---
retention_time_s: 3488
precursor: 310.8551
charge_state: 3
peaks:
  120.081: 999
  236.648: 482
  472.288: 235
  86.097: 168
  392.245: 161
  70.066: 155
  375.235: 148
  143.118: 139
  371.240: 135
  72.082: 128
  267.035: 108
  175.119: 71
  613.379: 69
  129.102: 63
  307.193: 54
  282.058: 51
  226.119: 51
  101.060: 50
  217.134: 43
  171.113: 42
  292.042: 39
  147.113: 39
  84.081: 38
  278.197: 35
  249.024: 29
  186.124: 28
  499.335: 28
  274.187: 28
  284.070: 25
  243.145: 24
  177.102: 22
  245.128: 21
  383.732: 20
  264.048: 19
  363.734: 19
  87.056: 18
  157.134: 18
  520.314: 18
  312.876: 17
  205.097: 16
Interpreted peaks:
70.07,Imm-P
72.08,Imm-V
84.08,Imm-K-NH3
86.10,Imm-L/I
87.06,Imm-N
120.08,Imm-F
143.12,int GI-CO
171.11,int GI
175.12,y1
177.10,a2
186.12,y3(2+)
205.10,b2
243.15,int NK
274.19,y2
307.19,y5(2+)
363.73,y6(2+)
371.24,y3
383.73,y7-NH3(2+)
392.25,y7(2+)
499.34,y4
613.38,y5
Suggested sequence: FGINKPVR
Match confidence: firm, 99%
Calculated mass: 929.5447 Da
Precursor mass error: -1.3 ppm
Share of listed intensity explained: 61%

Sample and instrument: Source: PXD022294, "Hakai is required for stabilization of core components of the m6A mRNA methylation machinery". Organism(s): Drosophila melanogaster. Sample details: strain: S2R+; material: cells; genotype: control knockdown (lacZ dsRNA). The peptides result from digestion with trypsin. The peptide ions were fragmented by HCD; the mass spectrometer was Q Exactive Plus.